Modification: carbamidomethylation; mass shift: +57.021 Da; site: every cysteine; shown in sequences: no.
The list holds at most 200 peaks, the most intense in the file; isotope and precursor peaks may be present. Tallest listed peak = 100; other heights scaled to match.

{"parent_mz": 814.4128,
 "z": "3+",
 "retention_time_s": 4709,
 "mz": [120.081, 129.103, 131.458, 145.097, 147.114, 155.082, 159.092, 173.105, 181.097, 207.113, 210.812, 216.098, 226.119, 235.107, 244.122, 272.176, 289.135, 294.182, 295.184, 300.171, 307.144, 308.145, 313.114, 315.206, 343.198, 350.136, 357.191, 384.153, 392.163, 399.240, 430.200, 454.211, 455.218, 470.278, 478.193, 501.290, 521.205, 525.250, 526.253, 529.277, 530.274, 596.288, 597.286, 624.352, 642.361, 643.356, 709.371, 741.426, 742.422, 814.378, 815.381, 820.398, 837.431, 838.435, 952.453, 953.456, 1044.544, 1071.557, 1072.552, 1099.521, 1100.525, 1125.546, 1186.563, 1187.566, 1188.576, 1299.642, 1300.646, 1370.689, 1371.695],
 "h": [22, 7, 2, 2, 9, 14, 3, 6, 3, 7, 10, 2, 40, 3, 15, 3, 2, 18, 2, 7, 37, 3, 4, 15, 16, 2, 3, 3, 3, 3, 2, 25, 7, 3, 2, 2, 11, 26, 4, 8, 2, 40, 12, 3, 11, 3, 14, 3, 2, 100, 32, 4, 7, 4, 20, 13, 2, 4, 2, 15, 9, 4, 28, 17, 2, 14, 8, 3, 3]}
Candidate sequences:
  ATAVWLVDNTALSFDQIAAFCK | 0.99
Modified residues: only the fixed ones
Calculated monoisotopic mass: 2440.2097 Da
Error: +2.8 ppm
Taxon: Brucella abortus
Observed mass: 2440.217 Da
Assigned peaks:
120.08  F immonium
129.10  y1-H2O
145.10  a2
147.11  y1
155.08  b2-H2O
159.09  W immonium
207.11  int(SF-CO)
216.10  int(NT)
226.12  b3-H2O
235.11  int(SF)
272.18  int(WL-CO)
289.14  y2-H2O
300.17  int(WL)
307.14  y2
308.15  y2 isotope
315.21  a4
343.20  b4
350.14  int(SFD)
357.19  int(AVW)
399.24  int(VWL)
454.21  y3
455.22  y3 isotope
470.28  int(AVWL)
478.19  int(SFDQ)
525.25  y4
526.25  y4 isotope
529.28  b5
596.29  y5
597.29  y5 isotope
624.35  b6-H2O
642.36  b6
709.37  y6
741.43  b7
820.40  y7-NH3
837.43  y7
838.44  y7 isotope
952.45  y8
953.46  y8 isotope
1071.56  b10
1072.55  b10 isotope
1099.52  y9
1100.53  y9 isotope
1186.56  y10
1187.57  y10 isotope
1188.58  y10 2nd isotope
1299.64  y11
1300.65  y11 isotope
1370.69  y12
1371.70  y12 isotope

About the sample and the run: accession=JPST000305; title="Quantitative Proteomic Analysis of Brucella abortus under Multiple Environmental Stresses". The sample analysed here came from Brucella abortus. Sample details: strain: 104-M; material: cells. The enzyme used for digestion was trypsin. Source instrument: Q Exactive.